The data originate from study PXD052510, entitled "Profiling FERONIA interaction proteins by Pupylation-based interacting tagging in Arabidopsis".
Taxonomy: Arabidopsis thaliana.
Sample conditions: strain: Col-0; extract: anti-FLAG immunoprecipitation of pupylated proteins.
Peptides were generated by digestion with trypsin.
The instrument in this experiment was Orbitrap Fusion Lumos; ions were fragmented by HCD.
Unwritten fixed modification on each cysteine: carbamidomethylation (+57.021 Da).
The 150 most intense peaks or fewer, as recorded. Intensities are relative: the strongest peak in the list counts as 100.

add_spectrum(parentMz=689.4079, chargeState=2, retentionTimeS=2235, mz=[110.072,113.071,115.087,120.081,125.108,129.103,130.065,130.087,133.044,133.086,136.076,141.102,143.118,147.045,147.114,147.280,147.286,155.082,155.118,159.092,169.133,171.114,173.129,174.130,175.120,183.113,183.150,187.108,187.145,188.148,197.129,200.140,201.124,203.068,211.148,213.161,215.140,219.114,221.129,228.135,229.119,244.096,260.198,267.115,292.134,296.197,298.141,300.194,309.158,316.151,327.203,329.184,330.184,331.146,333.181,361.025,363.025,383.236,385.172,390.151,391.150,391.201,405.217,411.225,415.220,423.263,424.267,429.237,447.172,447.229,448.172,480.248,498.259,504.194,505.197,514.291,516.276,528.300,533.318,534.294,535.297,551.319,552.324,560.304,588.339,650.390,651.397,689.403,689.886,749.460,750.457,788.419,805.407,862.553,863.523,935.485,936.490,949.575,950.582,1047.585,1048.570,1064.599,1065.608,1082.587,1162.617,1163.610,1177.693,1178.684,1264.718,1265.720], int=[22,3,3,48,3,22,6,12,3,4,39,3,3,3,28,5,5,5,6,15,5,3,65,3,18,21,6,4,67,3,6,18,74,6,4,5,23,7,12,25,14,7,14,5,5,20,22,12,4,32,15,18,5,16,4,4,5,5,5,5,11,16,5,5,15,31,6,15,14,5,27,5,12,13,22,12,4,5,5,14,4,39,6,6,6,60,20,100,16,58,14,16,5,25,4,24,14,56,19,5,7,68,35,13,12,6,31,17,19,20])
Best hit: LSLDSLVVQYLK (0.99)
Mods: none | Monoisotopic mass: 1376.7915 Da | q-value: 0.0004 | Residues whose order the peaks leave open: none
Annotated peaks: prec^2+ at 689.40 | b2 at 201.12 | y9 at 1064.60 | a2 at 173.13 | y5 at 650.39 | y6 at 749.46 | y8 at 949.58 | y4 at 551.32 | immonium Y at 136.08 | y9 isotope at 1065.61 | int(SLD) at 316.15 | y3 at 423.26 | y10 at 1177.69 | y1 at 147.11 | y7 at 862.55 | int(VQ) at 228.14 | int(SLD-18) at 298.14 | y1-18 at 129.10 | b2-18 at 183.11 | y5 isotope at 651.40 | b3-18 at 296.20 | y11 isotope at 1265.72 | y8 isotope at 950.58 | y11 at 1264.72 | int(VQ-28) at 200.14 | int(VQY) at 391.20 | int(DSLV) at 415.22 | b4 at 429.24 | int(VVQ) at 327.20 | int(LD) at 229.12 | y6 isotope at 750.46 | y2 at 260.20 | y4-17 at 534.29 | y1-17 at 130.09 | int(SLV) at 300.19 | b5-18 at 498.26 | y4 isotope at 552.32 | y3 isotope at 424.27 | int(DS) at 203.07 | b4-18 at 411.23 | int(LV) at 213.16 | int(QYL) at 405.22 | y9-17 at 1047.59 | y4-17 isotope at 535.30